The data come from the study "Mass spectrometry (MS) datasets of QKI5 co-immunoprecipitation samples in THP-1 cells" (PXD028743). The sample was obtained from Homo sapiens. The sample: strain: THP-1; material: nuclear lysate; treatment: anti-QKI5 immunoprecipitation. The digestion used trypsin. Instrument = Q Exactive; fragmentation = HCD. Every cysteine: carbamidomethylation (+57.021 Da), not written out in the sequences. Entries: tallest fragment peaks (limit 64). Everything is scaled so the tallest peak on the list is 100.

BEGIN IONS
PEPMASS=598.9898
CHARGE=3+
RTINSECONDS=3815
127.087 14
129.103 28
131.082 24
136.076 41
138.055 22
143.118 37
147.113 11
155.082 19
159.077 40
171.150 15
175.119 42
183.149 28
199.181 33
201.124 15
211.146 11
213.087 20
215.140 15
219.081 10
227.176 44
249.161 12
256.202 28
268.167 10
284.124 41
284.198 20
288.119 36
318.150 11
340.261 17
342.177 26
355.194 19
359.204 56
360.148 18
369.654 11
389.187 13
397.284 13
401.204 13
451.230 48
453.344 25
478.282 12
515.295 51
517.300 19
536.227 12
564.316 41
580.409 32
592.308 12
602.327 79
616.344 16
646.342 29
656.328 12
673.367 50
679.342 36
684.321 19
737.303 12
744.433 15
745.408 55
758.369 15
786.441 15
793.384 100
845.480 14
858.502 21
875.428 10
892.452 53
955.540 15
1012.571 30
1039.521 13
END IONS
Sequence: SAELPDAVGPIVQ(deam)LQEK, probability 95%
Mods: deamidation on Q13 | Calculated monoisotopic mass: 1793.9411 Da | Mass error: +3.6 ppm | Intensity explained: 22% | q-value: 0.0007 | Taxon: Homo sapiens | Residues the ladder does not order: S1-A2, P5-A7, L14-E16
Fragment annotation:
| m/z | ion |
|---|---|
| 129.103 | y1-H2O |
| 131.082 | a2 |
| 147.113 | y1 |
| 159.077 | b2 |
| 288.119 | b3 |
| 401.204 | b4 |
| 478.282 | y8++ |
| 517.300 | y4 |
| 646.342 | y5 |
| 656.328 | a7 |
| 684.321 | b7 |
| 745.408 | y6 |
| 858.502 | y7 |
| 955.540 | y8 |
| 1012.571 | y9 |